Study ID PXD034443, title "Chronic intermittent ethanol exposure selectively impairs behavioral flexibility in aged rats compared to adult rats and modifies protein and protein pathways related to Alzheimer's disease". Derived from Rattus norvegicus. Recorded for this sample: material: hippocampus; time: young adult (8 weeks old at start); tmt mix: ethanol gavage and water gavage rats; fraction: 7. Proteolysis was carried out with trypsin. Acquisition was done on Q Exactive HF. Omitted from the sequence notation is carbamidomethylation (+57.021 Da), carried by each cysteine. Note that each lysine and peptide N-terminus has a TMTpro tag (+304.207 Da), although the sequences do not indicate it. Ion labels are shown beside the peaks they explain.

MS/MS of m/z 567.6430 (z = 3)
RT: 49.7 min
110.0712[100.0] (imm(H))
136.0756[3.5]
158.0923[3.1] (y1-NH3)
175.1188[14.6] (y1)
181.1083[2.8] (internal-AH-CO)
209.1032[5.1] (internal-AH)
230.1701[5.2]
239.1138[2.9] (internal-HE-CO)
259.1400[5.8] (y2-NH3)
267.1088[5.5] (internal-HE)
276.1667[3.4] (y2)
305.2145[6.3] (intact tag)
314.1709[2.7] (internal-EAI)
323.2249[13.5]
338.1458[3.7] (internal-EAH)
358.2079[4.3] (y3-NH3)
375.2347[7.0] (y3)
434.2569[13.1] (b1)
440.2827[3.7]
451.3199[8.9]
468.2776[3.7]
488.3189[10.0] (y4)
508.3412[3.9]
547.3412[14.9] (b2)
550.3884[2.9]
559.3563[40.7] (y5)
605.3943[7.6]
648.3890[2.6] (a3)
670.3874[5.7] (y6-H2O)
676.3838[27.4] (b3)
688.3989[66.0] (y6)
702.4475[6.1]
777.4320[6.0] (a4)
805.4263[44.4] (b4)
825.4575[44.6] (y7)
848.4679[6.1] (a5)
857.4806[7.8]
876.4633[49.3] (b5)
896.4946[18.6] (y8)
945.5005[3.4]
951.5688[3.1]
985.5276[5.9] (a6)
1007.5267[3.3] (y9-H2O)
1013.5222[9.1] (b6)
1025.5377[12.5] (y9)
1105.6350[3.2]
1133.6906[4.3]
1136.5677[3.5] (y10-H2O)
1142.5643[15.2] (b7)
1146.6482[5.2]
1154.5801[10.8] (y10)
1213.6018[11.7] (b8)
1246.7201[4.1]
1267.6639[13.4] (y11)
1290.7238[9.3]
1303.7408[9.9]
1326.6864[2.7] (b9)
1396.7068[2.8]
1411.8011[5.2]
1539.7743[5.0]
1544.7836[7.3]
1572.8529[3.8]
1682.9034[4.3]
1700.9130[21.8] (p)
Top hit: ELEEAHEAIVTR, firm, 99%
Modifications: only the fixed ones | Elemental formula: C67[13C]7H122N18[15N]2O25 | Calculated monoisotopic mass: 1699.9066 Da | Explained intensity: 82% | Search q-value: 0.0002 | Precursor neutral mass: 1699.907 Da